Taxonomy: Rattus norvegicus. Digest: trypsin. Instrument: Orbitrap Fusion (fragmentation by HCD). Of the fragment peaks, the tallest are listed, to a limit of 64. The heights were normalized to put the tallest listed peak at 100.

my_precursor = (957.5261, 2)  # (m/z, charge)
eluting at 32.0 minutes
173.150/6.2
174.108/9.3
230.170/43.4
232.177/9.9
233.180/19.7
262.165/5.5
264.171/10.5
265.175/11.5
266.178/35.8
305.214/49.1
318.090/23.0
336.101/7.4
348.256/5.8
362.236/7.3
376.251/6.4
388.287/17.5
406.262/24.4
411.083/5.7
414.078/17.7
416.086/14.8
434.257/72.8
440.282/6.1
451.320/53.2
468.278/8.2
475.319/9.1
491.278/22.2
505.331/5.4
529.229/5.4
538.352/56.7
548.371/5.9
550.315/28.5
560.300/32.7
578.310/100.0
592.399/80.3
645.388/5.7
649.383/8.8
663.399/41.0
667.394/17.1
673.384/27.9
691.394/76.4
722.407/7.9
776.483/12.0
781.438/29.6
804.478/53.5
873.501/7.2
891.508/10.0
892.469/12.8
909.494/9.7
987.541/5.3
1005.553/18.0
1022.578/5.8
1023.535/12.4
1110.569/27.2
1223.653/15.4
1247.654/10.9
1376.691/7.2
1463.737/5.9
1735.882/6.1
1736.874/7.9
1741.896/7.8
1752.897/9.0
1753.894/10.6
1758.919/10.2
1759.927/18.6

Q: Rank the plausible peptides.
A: [TMTpro]-EGSILSNQNESK[TMTpro] 99%

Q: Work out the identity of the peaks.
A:
578.310,b3
691.394,b4
434.257,b1
538.352,y2
804.478,b5
451.320,y1
305.214,intact tag
663.399,a4
560.300,b3-H2O
781.438,y4
550.315,a3
673.384,b4-H2O
1110.569,y7
406.262,a1
491.278,b2
1005.553,b7
667.394,y3
1223.653,y8
892.469,y5-NH3
1023.535,y6
776.483,a5
1247.654,b9
891.508,b6
909.494,y5
649.383,y3-H2O
873.501,b6-H2O
1376.691,b10
1463.737,b11
987.541,b7-H2O

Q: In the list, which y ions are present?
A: y1, y2, y3, y4, y5, y6, y7 and y8.

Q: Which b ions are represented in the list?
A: b1, b2, b3, b4, b5, b6, b7, b9, b10 and b11.